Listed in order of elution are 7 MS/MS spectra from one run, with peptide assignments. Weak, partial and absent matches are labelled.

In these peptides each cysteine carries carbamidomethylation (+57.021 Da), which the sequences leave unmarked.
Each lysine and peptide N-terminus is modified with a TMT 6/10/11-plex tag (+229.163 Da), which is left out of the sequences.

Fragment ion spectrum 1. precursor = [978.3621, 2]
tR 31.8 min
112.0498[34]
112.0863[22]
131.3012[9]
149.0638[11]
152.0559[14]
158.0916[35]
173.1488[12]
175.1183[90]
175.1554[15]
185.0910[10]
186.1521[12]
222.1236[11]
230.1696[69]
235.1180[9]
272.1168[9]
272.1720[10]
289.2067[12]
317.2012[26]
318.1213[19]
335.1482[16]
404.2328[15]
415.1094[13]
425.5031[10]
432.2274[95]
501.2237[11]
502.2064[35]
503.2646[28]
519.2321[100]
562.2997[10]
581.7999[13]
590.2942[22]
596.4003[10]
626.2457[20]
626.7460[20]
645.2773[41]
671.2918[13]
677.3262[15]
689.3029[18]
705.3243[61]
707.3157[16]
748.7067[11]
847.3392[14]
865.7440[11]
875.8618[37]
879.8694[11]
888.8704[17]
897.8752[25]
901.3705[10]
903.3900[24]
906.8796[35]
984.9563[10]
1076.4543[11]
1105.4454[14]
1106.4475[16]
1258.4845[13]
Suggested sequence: SDASDM(ox)N(deam)S(ph)DTSPSCR
Confidence: 0.55
Could also be: SDASDM(ox)NSDTS(ph)PSCR via the M+1 peak - 0.15; SDASDM(ox)NS(ph)DTSPSCR via the M+1 peak - 0.05; other - 0.25
Assignments for the first candidate: 112.0863 (imm R-NH3), 158.0916 (y1-NH3), 175.1183 (y1), 185.0910 (int(SP)), 230.1696 (cleaved tag), 289.2067 (a1), 317.2012 (b1), 318.1213 (y2-NH3), 335.1482 (y2), 404.2328 (a2), 432.2274 (b2), 501.2237 (y4-H2O), 502.2064 (y4-NH3), 503.2646 (b3), 519.2321 (y4), 562.2997 (a4), 590.2942 (b4), 677.3262 (a5), 689.3029 (y6-H2O), 705.3243 (b5), 707.3157 (y6), 903.3900 (b7-CH4SO)

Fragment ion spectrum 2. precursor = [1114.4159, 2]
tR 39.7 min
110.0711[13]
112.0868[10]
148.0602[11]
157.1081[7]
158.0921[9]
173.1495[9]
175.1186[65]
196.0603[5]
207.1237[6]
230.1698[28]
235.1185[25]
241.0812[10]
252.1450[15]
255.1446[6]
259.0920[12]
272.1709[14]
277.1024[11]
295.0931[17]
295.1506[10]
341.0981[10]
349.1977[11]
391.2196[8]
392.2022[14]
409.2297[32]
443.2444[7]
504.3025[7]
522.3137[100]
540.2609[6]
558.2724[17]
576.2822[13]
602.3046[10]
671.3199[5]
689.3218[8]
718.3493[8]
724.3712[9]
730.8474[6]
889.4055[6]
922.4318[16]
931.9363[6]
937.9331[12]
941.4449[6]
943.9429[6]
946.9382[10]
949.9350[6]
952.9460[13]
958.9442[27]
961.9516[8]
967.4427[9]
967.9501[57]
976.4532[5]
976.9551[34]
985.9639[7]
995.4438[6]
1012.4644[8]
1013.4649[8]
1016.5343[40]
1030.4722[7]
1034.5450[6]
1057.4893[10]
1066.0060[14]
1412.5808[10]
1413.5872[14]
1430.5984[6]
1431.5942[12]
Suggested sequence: GSSDGRGS(ph)DS(ph)ES(ph)DLPHR
Confidence: 0.40
Could also be: GSS(ph)DGRGS(ph)DS(ph)ESDLPHR - 0.15; GS(ph)SDGRGS(ph)DS(ph)ESDLPHR - 0.05; other - 0.40
Positional isomers that this scan does not fully resolve.
Assignments for the first candidate: 110.0711 (imm H), 112.0868 (imm R-NH3), 157.1081 (y1-H2O), 158.0921 (y1-NH3), 175.1186 (y1), 230.1698 (cleaved tag), 295.1506 (y2-NH3), 391.2196 (y3-H2O), 392.2022 (y3-NH3), 409.2297 (y3), 443.2444 (b3-H2O), 504.3025 (y4-H2O), 522.3137 (y4), 558.2724 (b4-H2O), 576.2822 (b4), 1030.4722 (b9-H3PO4)

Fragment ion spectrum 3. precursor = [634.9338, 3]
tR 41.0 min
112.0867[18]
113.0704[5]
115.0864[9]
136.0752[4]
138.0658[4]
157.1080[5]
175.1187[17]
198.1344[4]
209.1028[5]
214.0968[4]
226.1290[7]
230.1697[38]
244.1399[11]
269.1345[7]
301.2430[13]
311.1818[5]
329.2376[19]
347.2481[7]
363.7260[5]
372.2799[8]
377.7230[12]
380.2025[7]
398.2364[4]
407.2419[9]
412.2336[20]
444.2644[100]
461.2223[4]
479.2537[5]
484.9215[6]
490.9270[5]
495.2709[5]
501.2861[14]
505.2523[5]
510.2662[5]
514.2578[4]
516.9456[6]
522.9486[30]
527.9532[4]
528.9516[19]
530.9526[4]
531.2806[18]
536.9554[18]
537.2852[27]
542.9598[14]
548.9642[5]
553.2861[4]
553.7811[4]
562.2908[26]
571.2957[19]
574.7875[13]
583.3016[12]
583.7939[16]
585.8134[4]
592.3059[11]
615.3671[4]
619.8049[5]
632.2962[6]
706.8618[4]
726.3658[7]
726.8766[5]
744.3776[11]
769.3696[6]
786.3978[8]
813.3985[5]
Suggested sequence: VDGPRS(ph)PS(ph)YGRS(ph)R
Confidence: 0.45
Could also be: VDGPRS(ph)PSY(ph)GRS(ph)R - 0.45; VDGPRS(ph)PS(ph)Y(ph)GRSR - 0.05
Positional isomers that this scan does not fully resolve.
Assignments for the first candidate: 112.0867 (imm R-NH3), 136.0752 (imm Y), 157.1080 (y1-H2O), 175.1187 (y1), 230.1697 (cleaved tag), 244.1399 (y2-H3PO4), 301.2430 (a1), 311.1818 (int(GPR)), 329.2376 (b1), 377.7230 (b5^2), 412.2336 (b6-H3PO4^2), 444.2644 (b2), 461.2223 (b6^2), 501.2861 (b3)

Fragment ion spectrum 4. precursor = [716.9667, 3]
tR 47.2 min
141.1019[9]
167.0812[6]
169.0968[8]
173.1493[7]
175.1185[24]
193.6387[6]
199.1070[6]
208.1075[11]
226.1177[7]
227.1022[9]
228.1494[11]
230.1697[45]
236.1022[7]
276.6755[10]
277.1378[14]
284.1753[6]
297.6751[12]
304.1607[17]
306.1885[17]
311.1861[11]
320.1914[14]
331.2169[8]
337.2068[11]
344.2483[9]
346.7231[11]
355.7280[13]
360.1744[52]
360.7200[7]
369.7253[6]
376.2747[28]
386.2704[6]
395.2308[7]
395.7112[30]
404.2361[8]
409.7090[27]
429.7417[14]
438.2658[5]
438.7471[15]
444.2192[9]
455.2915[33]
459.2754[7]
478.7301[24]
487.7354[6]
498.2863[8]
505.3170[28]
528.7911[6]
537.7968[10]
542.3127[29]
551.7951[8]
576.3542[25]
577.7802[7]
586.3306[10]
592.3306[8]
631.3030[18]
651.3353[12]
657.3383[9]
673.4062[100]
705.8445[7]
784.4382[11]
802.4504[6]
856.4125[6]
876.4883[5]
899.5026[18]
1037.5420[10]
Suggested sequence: RS(ph)PS(ph)VS(ph)S(ph)PEPAEK
Confidence: 0.99
Calculated monoisotopic mass: 2147.8749 Da
Error: +1.5 ppm
Bonds covered: 8 of 12
Assignments: 141.1019 (int(PA-CO)), 169.0968 (int(PA)), 193.6387 (b1^2), 199.1070 (int(PE-CO)), 227.1022 (int(PE)), 228.1494 (b2-H3PO4^2), 230.1697 (cleaved tag), 276.6755 (b3-H3PO4^2), 277.1378 (b2^2), 337.2068 (y4^2), 360.1744 (b4-H3PO4^2), 376.2747 (y1), 386.2704 (b1), 409.7090 (b5-H3PO4^2), 455.2915 (b2-H3PO4), 505.3170 (y2), 576.3542 (y3), 673.4062 (y4), 784.4382 (y5-H2O), 802.4504 (y5), 899.5026 (y6)

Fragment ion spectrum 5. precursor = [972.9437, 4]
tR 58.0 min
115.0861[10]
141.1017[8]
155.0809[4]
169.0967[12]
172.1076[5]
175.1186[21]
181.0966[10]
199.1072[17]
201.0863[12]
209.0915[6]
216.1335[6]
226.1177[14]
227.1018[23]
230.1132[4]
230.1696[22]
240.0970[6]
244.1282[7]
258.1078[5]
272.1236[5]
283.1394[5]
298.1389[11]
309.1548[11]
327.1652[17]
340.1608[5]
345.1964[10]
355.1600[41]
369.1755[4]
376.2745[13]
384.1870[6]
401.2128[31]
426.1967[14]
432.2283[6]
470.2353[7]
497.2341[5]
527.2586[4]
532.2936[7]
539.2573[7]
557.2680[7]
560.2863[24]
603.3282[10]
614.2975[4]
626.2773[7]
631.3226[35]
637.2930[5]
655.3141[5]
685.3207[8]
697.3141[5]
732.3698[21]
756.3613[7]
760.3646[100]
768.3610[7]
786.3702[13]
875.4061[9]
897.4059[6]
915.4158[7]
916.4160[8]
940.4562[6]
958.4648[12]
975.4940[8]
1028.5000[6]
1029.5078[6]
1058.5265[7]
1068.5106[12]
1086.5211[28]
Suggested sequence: DSQAEPTQPEQAAEAPAEGGPQTNQLETGASS(ph)PER via the M+1 peak
Confidence: 0.85
Could also be: other - 0.15
Calculated monoisotopic mass: 3886.7333 Da
Bonds covered: 9 of 34
Assignments: 141.1017 (int(AP-CO)), 155.0809 (int(GP)), 169.0967 (int(AP)), 175.1186 (y1), 181.0966 (int(PT-H2O)), 199.1072 (int(PT)), 201.0863 (int(AE)), 209.0915 (int(EP-H2O)), 226.1177 (int(QP)), 227.1018 (int(EP)), 230.1132 (int(TQ)), 230.1696 (cleaved tag), 240.0970 (int(EQ-H2O)), 258.1078 (int(EQ)), 272.1236 (int(AAE)), 283.1394 (int(GPQ)), 298.1389 (int(AEP)), 309.1548 (int(PTQ-H2O)), 327.1652 (int(PTQ)), 340.1608 (int(GGPQ)), 345.1964 (b1), 355.1600 (int(QPE)), 369.1755 (int(AEAP)), 384.1870 (y3-NH3), 401.2128 (y3), 426.1967 (int(QAEP)), 432.2283 (b2), 470.2353 (y4-H3PO4), 497.2341 (int(PEQAA)), 532.2936 (a3), 557.2680 (y5-H3PO4), 560.2863 (b3), 603.3282 (a4), 614.2975 (b4-NH3), 626.2773 (int(PEQAAE)), 631.3226 (b4), 685.3207 (y7-H3PO4), 732.3698 (a5), 760.3646 (b5), 786.3702 (y8-H3PO4), 915.4158 (y9-H3PO4), 916.4160 (y9-H3PO4 iso1), 940.4562 (b7-H2O), 958.4648 (b7), 1028.5000 (y10-H3PO4), 1029.5078 (y10-H3PO4 iso1), 1058.5265 (a8), 1068.5106 (b8-H2O), 1086.5211 (b8)

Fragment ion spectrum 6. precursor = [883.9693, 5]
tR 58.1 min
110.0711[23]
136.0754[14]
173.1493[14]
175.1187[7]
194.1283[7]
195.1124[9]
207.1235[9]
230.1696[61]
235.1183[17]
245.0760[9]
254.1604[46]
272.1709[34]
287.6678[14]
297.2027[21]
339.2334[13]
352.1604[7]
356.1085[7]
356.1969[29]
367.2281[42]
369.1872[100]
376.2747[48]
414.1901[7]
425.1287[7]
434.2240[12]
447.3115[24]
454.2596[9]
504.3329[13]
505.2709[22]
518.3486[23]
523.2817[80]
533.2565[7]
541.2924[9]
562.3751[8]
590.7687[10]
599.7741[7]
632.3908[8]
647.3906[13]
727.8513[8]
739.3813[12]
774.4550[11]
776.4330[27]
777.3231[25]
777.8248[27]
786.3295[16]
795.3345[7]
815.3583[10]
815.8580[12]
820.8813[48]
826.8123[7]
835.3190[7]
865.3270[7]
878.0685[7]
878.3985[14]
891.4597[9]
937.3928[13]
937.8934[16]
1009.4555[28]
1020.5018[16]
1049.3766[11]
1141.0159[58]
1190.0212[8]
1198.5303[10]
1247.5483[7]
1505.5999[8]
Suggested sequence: HSS(ph)PHQS(ph)EDEEDPRN(deam)GPLEEDGERYDEDEEAAK
Confidence: 0.85
Could also be: other - 0.15
Calculated monoisotopic mass: 4414.8066 Da
Error: +0.8 ppm
Bonds covered: 14 of 32
Assignments: 110.0711 (imm H), 136.0754 (imm Y), 207.1235 (int(PH-CO)), 230.1696 (cleaved tag), 235.1183 (int(PH)), 245.0760 (int(ED)), 254.1604 (int(PR)), 339.2334 (a1), 367.2281 (b1), 369.1872 (int(DPR)), 376.2747 (y1), 447.3115 (y2), 454.2596 (b2), 518.3486 (y3), 523.2817 (b3-H3PO4), 647.3906 (y4), 727.8513 (y10^2), 776.4330 (y5), 820.8813 (y12^2), 835.3190 (b12-H3PO4^2), 878.3985 (y13^2), 891.4597 (y6), 1020.5018 (y7), 1141.0159 (y18^2), 1190.0212 (y19-NH3^2), 1198.5303 (y19^2)

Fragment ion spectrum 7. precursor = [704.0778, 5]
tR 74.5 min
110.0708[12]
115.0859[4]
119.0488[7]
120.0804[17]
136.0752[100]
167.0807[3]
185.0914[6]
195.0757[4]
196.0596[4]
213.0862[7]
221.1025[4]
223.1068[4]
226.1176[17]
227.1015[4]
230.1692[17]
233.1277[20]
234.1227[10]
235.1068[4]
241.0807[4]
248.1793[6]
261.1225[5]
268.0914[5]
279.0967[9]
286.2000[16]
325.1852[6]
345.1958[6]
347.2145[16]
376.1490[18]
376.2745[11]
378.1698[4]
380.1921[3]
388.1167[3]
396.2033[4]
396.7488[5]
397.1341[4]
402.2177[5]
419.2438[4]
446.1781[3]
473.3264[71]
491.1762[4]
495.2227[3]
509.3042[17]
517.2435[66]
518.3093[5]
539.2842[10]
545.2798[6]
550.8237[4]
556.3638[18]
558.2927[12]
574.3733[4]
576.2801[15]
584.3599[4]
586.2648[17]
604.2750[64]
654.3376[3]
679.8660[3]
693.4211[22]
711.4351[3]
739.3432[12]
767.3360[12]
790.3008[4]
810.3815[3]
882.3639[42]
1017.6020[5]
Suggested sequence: DGDSYDPYDFS(ph)DT(ph)EEEM(ox)PQVHT(ph)PK
Confidence: 0.35
Could also be: DGDSYDPY(ph)DFS(ph)DTEEEM(ox)PQVHT(ph)PK - 0.35; DGDSYDPY(ph)DFSDT(ph)EEEM(ox)PQVHT(ph)PK - 0.25
Positional isomers that this scan does not fully resolve.
Assignments for the first candidate: 110.0708 (imm H), 120.0804 (imm F), 136.0752 (imm Y), 185.0914 (int(DP-CO)), 213.0862 (int(DP)), 226.1176 (int(PQ)), 230.1692 (cleaved tag), 233.1277 (int(PY-CO)), 261.1225 (int(PY)), 279.0967 (int(YD)), 325.1852 (int(PQV)), 345.1958 (b1), 347.2145 (y4-H3PO4^2), 376.1490 (int(YDP)), 376.2745 (y1), 396.2033 (y4^2), 396.7488 (y5-H3PO4^2), 402.2177 (b2), 473.3264 (y2), 491.1762 (int(DPYD)), 509.3042 (y7-H3PO4^2), 517.2435 (b3), 556.3638 (y3-H3PO4), 558.2927 (y7^2), 576.2801 (a4), 586.2648 (b4-H2O), 604.2750 (b4), 654.3376 (y3), 693.4211 (y4-H3PO4), 739.3432 (a5), 767.3360 (b5), 882.3639 (b6), 1017.6020 (y7-H3PO4)

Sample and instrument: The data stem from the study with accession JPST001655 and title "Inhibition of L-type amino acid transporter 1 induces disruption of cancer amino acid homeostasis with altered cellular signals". The sample comes from Homo sapiens. Sample details: material: biliary tract cancer cells; strain: KKU-100; time: 15 min; extract: Fe(III)-IMAC phosphopeptide enrichment. The digesting enzyme was trypsin. The instrument in this experiment was Q Exactive.